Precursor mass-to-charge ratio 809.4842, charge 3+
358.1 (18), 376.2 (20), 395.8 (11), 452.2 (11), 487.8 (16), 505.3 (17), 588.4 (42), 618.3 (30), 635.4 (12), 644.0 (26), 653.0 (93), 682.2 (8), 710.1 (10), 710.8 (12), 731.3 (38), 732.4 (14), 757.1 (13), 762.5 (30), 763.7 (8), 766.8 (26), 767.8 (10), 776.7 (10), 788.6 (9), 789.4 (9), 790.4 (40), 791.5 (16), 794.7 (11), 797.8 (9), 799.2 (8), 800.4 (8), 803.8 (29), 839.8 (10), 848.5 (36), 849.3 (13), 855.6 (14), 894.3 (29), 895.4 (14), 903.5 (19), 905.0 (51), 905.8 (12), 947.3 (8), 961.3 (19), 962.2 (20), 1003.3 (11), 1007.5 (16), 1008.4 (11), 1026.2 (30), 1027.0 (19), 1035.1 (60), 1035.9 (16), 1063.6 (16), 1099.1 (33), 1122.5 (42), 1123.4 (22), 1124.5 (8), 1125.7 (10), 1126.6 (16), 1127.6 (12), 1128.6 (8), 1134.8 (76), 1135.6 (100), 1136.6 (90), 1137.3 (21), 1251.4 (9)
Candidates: {"[TMT6plex]-QFLLYLDESNALGK[TMT6plex]K[TMT6plex]": "almost certain, 99%"}
PTMs: a TMT 6/10/11-plex tag on the N-terminus, a TMT 6/10/11-plex tag on K14 and a TMT 6/10/11-plex tag on K15
Elemental formula: C104[13C]12H187N22[15N]3O30
Theoretical neutral mass: 2425.4189 Da
Error: +4.9 ppm
Matched intensity: 51%
Species: Homo sapiens
Measured neutral mass: 2425.431 Da
Explained peaks: b1 at 358.1 | y1 at 376.2 | y3^2+ at 395.8 | y4^2+ at 452.2 | y5^2+ at 487.8 | b2 at 505.3 | y7^2+ at 588.4 | b3 at 618.3 | y8^2+ at 653.0 | y9^2+ at 710.8 | b4 at 731.3 | b4 13C at 732.4 | b11^2+ at 762.5 | y10^2+ at 766.8 | y3 at 790.4 | y3 13C at 791.5 | y11^2+ at 848.5 | b5 at 894.3 | b5 13C at 895.4 | y4 at 903.5 | y12^2+ at 905.0 | b6 at 1007.5 | b6 13C at 1008.4 | b14^2+ or y14-18^2+ at 1026.2 | y14^2+ at 1035.1 | b7 at 1122.5 | b7 13C at 1123.4

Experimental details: The sample under study is from Homo sapiens. The proteins underwent trypsin digestion. Fragmentation: CID; instrument: Orbitrap Fusion Lumos. Fragment tolerance: 0.5 m/z.